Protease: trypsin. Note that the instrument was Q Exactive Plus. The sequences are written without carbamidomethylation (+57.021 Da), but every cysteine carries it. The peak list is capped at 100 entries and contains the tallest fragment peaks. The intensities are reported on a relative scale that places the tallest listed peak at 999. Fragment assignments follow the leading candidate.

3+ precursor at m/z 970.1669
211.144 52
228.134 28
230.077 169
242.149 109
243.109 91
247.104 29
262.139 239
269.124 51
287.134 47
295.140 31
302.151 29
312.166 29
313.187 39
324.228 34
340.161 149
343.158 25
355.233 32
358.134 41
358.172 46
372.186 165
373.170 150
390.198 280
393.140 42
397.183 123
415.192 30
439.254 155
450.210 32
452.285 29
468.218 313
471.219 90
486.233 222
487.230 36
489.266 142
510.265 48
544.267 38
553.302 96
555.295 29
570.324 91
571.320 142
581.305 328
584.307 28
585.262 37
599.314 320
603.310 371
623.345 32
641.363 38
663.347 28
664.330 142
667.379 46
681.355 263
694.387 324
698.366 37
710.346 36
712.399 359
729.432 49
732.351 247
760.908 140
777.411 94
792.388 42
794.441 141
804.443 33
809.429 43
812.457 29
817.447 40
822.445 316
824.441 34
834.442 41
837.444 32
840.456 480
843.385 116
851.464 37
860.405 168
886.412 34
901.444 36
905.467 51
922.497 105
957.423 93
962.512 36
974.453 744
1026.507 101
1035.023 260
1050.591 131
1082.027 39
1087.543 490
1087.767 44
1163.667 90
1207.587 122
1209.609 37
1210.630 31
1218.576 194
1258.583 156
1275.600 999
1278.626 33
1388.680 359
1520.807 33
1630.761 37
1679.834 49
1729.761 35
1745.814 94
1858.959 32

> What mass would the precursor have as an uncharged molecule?
That works out to 2907.479 Da: (m/z − 1.00728) × 3.

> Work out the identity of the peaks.
262.139 -> y2; 390.198 -> y3; 489.266 -> y4; 603.310 -> y5; 732.351 -> y6; 860.405 -> y7; 974.453 -> y8; 1087.543 -> y9; 544.267 -> y9++; 1218.576 -> y10; 1275.600 -> y11; 1388.680 -> y12; 1745.814 -> y15; 1035.023 -> y18++; 287.134 -> b4; 358.172 -> b5; 415.192 -> b6; 486.233 -> b7; 599.314 -> b8; 712.399 -> b9; 840.456 -> b10; 1050.591 -> b12; 1163.667 -> b13; 1520.807 -> b16; 372.186 -> y3-H2O; 373.170 -> y3-NH3; 843.385 -> y7-NH3; 957.423 -> y8-NH3; 1258.583 -> y11-NH3; 1026.507 -> y18-NH3++; 269.124 -> b4-H2O; 340.161 -> b5-H2O; 397.183 -> b6-H2O; 468.218 -> b7-H2O; 581.305 -> b8-H2O; 694.387 -> b9-H2O; 822.445 -> b10-H2O; 571.320 -> a8; 812.457 -> a10; 211.144 -> int PL; 228.134 -> int LN; 230.077 -> int DN; 242.149 -> int LQ; 243.109 -> int NQ; 302.151 -> int LGM; 313.187 -> int AGAL; 324.228 -> int PLL; 355.233 -> int LLQ; 358.134 -> int DNQ; 439.254 -> int PLLD; 452.285 -> int LLQP; 471.219 -> int LDNQ; 487.230 -> int MLNQ; 681.355 -> int PLLDNQ

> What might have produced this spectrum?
{"AGGTAGALLQPLLDNQLGMLNQENVQDK": "very high, 99%"}

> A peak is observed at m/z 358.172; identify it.
The peak at m/z 358.172 belongs to b5, i.e. the first 5 residues (AGGTA), charge 1+.

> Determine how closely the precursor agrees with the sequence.
Theory gives m/z 970.1659; the error is then +1.0 ppm.